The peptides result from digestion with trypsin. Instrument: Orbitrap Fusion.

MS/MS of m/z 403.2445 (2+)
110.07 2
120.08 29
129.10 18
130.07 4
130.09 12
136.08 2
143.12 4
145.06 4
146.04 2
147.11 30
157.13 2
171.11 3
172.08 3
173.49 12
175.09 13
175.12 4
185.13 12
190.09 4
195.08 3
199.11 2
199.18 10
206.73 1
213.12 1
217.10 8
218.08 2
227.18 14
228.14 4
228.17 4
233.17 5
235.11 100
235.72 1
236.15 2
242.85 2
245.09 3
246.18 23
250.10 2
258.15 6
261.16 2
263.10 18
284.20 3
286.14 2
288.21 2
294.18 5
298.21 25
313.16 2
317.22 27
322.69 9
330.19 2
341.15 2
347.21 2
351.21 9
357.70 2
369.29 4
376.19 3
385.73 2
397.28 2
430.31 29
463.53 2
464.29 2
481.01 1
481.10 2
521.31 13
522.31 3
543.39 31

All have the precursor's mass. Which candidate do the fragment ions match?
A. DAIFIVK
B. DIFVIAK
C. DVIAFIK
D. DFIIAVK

The answer is D, DFIIAVK. Count the b and y ions that match: 2 for A, 3 for B, 1 for C and 7 for D.

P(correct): 0.98
Interpreted peaks:
* 147.11 = y1
* 246.18 = y2
* 317.22 = y3
* 430.31 = y4
* 543.39 = y5
* 263.10 = b2
* 376.19 = b3
* 129.10 = y1-H2O
* 130.09 = y1-NH3
* 228.17 = y2-H2O
* 245.09 = b2-H2O
* 235.11 = a2
* 143.12 = internal AV-CO
* 157.13 = internal IA-CO
* 171.11 = internal AV
* 185.13 = internal IA
* 199.18 = internal II-CO
* 227.18 = internal II
* 233.17 = internal FI-CO
* 261.16 = internal FI
* 284.20 = internal IAV
* 298.21 = internal IIA
* 397.28 = internal IIAV
* 120.08 = imm F